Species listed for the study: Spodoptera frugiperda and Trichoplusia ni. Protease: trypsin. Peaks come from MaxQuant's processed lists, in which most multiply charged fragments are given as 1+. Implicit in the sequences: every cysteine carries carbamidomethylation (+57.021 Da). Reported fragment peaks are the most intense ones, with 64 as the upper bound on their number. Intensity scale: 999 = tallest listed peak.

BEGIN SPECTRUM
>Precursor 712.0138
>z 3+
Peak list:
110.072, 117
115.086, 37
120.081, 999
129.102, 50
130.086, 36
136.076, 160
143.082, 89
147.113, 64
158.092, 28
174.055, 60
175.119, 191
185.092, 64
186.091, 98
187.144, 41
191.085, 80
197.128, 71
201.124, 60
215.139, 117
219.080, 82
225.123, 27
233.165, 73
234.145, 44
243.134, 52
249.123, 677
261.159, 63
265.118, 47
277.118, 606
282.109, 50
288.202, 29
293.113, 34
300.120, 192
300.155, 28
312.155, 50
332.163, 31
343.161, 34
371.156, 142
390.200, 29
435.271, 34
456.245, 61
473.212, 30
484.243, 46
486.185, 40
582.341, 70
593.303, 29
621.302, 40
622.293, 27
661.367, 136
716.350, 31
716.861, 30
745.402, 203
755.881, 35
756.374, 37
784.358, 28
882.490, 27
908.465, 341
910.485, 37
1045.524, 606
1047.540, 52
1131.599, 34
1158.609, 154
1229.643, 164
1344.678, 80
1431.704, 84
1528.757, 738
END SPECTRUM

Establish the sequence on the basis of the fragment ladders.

Charge 3+ and m/z 712.0138 put the neutral mass of the precursor at 2133.020 Da.

y ions, from the C-terminus, starting at water plus a proton (19.018):
y1 175.119: +156.101 = R
y2 288.202: +113.083 = L/I
y3 435.271: +147.069 = F
y4 582.341: +147.070 = F
y5 745.402: +163.061 = Y
y6 908.465: +163.063 = Y
y7 1045.524: +137.059 = H
y8 1158.609: +113.085 = L/I
y9 1229.643: +71.034 = A
y10 1344.678: +115.035 = D
y11 1431.704: +87.026 = S
y12 1528.757: +97.053 = P
How far from the last y ion to MH+? 605.27 = a gap (residues unknown)

b ions: N-terminus first, starting mass one proton (1.007):
b2 277.118: +276.111 = a gap that could be E + F
b3 390.200: +113.082 = L/I

Given the precursor mass, the b ion at 390.200 and the y ion at 1528.757 break bonds that are 216.08 apart: a gap that could be D + T, or E + S

From these steps alone: <276.111>L<216.08>PSDALHYYFFLR. I and L are not distinguished.

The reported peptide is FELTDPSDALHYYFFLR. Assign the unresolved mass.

FE weighs 276.111, for the gap of 276.111.
TD weighs 216.075, for the gap of 216.08.
Whole peptide: calculated 2133.021 Da, measured 2133.020.

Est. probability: 0.99
Fragment matches:
y1 +R 175.119
y2 +L 288.202
y3 +F 435.271
y4 +F 582.341
y5 +Y 745.402
y6 +Y 908.465
y7 +H 1045.524
y8 +L 1158.609
y9 +A 1229.643
y10 +D 1344.678
y11 +S 1431.704
y11^2 716.350
y12 +P 1528.757
b2 +FE 277.118
b3 +L 390.200
y1-NH3 158.092
y12-H2O^2 755.881
y12-NH3^2 756.374
a2 249.123
PS internal 185.092
LT-CO internal 187.144
LT-H2O internal 197.128
LT internal 215.139
EL-H2O internal 225.123
FL-CO internal 233.165
EL internal 243.134
FL internal 261.159
DPS-H2O internal 282.109
DPS internal 300.120
DAL internal 300.155
PSDA internal 371.156
PSDAL internal 484.243
PSDALH internal 621.302
imm(H) 110.072
imm(F) 120.081
imm(Y) 136.076
y11^2+i 716.861